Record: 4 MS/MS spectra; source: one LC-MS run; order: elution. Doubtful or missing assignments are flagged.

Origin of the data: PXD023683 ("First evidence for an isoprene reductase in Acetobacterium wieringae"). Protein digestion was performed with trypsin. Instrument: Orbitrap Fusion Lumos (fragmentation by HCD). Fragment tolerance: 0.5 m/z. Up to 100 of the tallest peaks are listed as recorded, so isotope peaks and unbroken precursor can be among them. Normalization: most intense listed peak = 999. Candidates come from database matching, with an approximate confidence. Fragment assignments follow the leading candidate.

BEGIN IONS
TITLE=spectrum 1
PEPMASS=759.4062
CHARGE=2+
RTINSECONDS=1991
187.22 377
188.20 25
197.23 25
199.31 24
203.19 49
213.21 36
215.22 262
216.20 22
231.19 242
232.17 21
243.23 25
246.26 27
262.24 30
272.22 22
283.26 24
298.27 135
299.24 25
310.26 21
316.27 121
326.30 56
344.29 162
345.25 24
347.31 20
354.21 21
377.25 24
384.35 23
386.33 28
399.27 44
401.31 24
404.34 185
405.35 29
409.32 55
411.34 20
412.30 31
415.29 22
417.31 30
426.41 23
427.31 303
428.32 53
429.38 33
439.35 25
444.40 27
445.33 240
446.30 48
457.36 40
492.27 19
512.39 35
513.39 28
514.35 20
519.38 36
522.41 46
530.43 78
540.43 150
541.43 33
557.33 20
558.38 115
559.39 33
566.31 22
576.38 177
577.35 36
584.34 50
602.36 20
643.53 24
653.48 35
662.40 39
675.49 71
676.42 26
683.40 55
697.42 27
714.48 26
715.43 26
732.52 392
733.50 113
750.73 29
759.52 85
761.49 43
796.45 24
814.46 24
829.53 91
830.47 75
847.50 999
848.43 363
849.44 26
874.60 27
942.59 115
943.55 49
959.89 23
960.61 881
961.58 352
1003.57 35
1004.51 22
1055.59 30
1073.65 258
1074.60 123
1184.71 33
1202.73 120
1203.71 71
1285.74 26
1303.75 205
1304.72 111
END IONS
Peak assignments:
- y2 +VK, 246.26
- y3 +T, 347.31
- y4 +G, 404.34
- y5 +D, 519.38
- y6 +G, 576.38
- y7 +V, 675.49
- y8 +G, 732.52
- y9 +N(+0.98), 847.50
- y10 +I, 960.61
- y11 +I, 1073.65
- y12 +E, 1202.73
- y13 +T, 1303.75
- b2 +TL, 215.22
- b3 +T, 316.27
- b4 +E, 445.33
- b5 +I, 558.38
- b9, 942.59
- y4-H2O, 386.33
- y8-H2O, 714.48
- y8-NH3, 715.43
- y9-H2O, 829.53
- y11-H2O, 1055.59
- y12-H2O, 1184.71
- y13-H2O, 1285.74
- b2-H2O, 197.23
- b3-H2O, 298.27
- b4-H2O, 427.31
- b5-H2O, 540.43
- b6-H2O, 653.48
- a2, 187.22
- a4, 417.31
- a5, 530.43
- y4 iso1, 405.35
- b4 iso1, 446.30
- b5-H2O iso1, 541.43
- y6 iso1, 577.35
- y7 iso1, 676.42
- y8 iso1, 733.50
- y9 iso1, 848.43
- y10 iso1, 961.58
- y11 iso1, 1074.60
- y12 iso1, 1203.71
- y13 iso1, 1304.72
Candidate: TLTEIIN(+0.98)GVGDGTVK
Est. probability: 0.98
Other contenders: none found

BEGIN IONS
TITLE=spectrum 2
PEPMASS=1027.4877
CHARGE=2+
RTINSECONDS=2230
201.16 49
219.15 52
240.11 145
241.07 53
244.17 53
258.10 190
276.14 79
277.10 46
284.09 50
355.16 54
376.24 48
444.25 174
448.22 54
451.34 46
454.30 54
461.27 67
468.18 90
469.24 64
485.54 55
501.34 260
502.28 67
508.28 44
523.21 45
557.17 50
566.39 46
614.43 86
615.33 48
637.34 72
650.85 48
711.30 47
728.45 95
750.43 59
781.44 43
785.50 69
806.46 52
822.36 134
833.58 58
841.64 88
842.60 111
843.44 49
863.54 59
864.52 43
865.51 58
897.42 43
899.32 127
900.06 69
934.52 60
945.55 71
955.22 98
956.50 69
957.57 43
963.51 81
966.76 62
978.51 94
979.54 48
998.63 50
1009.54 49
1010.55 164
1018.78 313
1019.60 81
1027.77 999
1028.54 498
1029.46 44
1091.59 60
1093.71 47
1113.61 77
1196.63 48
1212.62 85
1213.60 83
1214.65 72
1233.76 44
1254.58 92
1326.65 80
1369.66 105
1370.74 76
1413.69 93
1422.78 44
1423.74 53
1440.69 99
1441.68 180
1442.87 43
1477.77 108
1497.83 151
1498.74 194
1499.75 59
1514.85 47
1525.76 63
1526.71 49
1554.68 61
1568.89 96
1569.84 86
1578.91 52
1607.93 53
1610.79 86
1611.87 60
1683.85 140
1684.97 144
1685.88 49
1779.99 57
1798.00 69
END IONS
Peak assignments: nothing assigned
Candidate: not identified

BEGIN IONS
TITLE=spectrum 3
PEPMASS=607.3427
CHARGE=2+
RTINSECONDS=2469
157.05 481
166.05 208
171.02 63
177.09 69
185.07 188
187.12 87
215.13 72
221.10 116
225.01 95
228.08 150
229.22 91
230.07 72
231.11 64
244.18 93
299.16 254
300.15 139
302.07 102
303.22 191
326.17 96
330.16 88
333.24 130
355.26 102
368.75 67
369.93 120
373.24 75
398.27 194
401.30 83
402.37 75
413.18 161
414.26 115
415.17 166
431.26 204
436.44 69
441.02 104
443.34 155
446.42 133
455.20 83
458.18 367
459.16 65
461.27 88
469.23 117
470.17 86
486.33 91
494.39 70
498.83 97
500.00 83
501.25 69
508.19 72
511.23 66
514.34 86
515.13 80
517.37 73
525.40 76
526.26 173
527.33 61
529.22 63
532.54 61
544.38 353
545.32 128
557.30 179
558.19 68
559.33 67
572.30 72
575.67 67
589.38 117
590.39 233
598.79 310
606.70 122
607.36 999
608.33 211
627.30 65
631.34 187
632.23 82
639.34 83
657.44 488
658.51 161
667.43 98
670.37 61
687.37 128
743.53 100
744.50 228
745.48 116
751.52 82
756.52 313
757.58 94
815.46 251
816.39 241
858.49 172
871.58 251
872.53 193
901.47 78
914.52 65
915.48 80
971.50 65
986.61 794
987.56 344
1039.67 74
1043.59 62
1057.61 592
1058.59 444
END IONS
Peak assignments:
- y3 +GVK, 303.22
- y4 +Q, 431.26
- y5 +L, 544.38
- y6 +L, 657.44
- y7 +V, 756.52
- y8 +D, 871.58
- y8(2+), 436.44
- y9 +D, 986.61
- y10 +A, 1057.61
- b1 +(+43.01)-L, 157.05
- b2 +A, 228.08
- b4 +DD, 458.18
- b5 +V, 557.30
- b6 +L, 670.37
- parent-H2O(2+), 598.79
- b4 iso1, 459.16
- y5 iso1, 545.32
- b5 iso1, 558.19
- y6 iso1, 658.51
- y7 iso1, 757.58
- y9 iso1, 987.56
- y10 iso1, 1058.59
Candidate: (+43.01)-LADDVLLQGVK
Est. probability: 0.90
Other contenders: none found

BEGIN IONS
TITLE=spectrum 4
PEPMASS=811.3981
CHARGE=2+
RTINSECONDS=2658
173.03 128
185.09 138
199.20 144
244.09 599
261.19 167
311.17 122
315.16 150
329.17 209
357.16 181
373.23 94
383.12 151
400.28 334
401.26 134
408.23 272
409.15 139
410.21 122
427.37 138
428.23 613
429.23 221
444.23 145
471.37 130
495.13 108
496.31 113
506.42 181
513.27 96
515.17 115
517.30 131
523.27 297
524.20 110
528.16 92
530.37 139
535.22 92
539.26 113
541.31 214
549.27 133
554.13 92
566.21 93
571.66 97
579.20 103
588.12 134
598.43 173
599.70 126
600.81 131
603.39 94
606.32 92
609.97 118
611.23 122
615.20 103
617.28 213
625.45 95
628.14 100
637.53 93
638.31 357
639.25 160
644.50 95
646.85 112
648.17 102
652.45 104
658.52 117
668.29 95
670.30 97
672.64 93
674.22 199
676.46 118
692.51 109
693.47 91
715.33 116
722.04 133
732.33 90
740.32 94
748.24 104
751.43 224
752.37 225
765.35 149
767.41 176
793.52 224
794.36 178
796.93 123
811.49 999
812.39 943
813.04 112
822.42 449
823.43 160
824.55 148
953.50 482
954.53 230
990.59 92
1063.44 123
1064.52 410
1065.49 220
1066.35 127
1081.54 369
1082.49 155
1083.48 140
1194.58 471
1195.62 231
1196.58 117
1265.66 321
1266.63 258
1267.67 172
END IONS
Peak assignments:
- y3 +GGK, 261.19
- y4 +F, 408.23
- y5 +D, 523.27
- y6 +D, 638.31
- y7 +I, 751.43
- y8 +A, 822.42
- y9 +M, 953.50
- y10 +Q, 1081.54
- y11 +I, 1194.58
- y12 +A, 1265.66
- b2 +N(+0.98)G, 173.03
- b3 +A, 244.09
- b4 +L, 357.16
- b5 +A, 428.23
- b6 +I, 541.31
- a4, 329.17
- a5, 400.28
- a6, 513.27
- b5 iso1, 429.23
- y6 iso1, 639.25
- y8 iso1, 823.43
- y9 iso1, 954.53
- y10 iso1, 1082.49
- y11 iso1, 1195.62
- y12 iso1, 1266.63
Candidate: N(+0.98)GALAIQMAIDDFGGK
Est. probability: 0.98
Other contenders: none found